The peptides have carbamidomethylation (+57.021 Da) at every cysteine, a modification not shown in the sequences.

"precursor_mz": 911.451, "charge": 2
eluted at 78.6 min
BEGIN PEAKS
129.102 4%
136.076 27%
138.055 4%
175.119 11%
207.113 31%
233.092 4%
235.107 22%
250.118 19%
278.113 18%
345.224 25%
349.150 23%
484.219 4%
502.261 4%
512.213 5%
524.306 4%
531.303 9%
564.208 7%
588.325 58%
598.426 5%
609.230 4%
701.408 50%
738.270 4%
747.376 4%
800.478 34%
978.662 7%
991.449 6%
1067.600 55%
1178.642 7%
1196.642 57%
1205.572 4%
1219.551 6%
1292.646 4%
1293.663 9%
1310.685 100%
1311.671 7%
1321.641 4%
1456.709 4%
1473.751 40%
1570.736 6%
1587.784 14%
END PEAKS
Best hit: AYNYNED(-18.01)GIVLGWGLR (very likely)
Molecular formula: C84H120N22O24 | Monoisotopic mass: 1820.8846 Da | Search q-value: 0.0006 | Species: Sordaria macrospora | Precursor neutral mass: 1820.887 Da | Stretches of unproven order: A1-Y2, D7-I9, G14-L15
Ion assignments:
136.076: imm(Y)
175.119: y1+
207.113: a2+
235.107: b2+
250.118: internal-YN-CO
278.113: internal-YN
345.224: y3+
349.150: b3+
484.219: a4+
512.213: b4+
531.303: y4+
588.325: y5+
609.230: b5-NH3+
701.408: y6+
738.270: b6-NH3+
800.478: y7+
1067.600: y10+
1196.642: y11+
1293.663: y12-NH3+
1310.685: y12+
1456.709: y13-NH3+
1473.751: y13+
1587.784: y14+

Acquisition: Taxonomy: Sordaria macrospora. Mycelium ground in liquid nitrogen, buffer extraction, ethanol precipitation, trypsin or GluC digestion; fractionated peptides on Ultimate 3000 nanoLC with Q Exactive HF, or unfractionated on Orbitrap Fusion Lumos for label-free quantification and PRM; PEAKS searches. The sample: strain: R19027 (wild type); genotype: wild type; genome: PRJNA391581; material: mycelium; time: 7 days; medium: BMM liquid medium; method: trypsin digestion, pH 8. enzyme=trypsin.